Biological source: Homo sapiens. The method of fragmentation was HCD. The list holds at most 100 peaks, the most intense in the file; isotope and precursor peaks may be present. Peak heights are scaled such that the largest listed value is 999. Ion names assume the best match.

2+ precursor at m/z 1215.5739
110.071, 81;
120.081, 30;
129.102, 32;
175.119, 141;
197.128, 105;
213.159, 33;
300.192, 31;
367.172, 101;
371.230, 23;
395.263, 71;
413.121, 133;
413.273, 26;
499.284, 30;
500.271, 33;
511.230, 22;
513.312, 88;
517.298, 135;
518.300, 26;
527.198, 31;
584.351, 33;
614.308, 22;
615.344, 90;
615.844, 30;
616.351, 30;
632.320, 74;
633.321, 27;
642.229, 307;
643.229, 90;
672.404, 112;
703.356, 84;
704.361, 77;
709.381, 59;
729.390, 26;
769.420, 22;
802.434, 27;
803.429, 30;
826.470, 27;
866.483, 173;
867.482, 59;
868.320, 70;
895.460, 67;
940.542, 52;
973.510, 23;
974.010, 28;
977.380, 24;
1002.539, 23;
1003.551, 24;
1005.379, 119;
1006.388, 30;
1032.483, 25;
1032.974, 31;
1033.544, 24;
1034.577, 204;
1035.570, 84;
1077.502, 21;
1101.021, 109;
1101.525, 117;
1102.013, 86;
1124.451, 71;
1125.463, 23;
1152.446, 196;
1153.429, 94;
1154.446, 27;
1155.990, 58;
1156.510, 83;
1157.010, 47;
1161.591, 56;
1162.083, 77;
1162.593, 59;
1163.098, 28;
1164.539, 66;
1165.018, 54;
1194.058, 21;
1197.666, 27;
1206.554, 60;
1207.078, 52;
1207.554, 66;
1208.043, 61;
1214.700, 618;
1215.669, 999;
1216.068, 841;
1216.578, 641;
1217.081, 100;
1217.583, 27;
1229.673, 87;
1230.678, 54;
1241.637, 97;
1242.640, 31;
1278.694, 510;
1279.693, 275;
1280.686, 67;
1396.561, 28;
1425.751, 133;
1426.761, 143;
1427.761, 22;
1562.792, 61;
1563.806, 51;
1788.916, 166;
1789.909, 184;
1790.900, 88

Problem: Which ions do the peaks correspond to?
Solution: 175.119 y1, 513.312 y4, 584.351 y5, 769.420 y7, 866.483 y8, 1034.577 y10, 1278.694 y12, 1425.751 y13, 1562.792 y14, 1788.916 y16, 1032.483 y18++, 1101.021 y19++, 367.172 b3, 527.198 b4, 642.229 b5, 868.320 b7, 1005.379 b8, 1152.446 b9, 1396.561 b11, 1156.510 y20-NH3++, 977.380 a8, 1124.451 a9, 1206.554 prec-H2O++, 1207.078 prec-NH3++, 413.121 internal-HC[Carbamidomethyl]D, 511.230 internal-PEHF, 110.071 H immonium, 120.081 F immonium, 643.229 b5 isotope, 867.482 y8 isotope, 1006.388 b8 isotope, 1101.525 y19++ isotope, 1125.463 a9 isotope, 1157.010 y20-NH3++ isotope, 1279.693 y12 isotope, 1280.686 y12 2nd isotope, 1426.761 y13 isotope, 1427.761 y13 2nd isotope, 1563.806 y14 isotope, 1789.909 y16 isotope, 1790.900 y16 2nd isotope

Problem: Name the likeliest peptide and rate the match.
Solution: TQHC[Carbamidomethyl]DPEHFPFPAPANAPLQR (almost certain, 99%)

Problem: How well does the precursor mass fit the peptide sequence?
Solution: The error is -0.1 ppm relative to the theoretical m/z of 1215.5740.

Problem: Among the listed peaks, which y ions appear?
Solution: y1, y4, y5, y7, y8, y10, y12, y13, y14, y16, y18 and y19.

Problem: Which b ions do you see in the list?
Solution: b3, b4, b5, b7, b8, b9 and b11.

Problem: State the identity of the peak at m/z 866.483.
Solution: m/z 866.483: y8, the last 8 residues (PANAPLQR), charge 1+.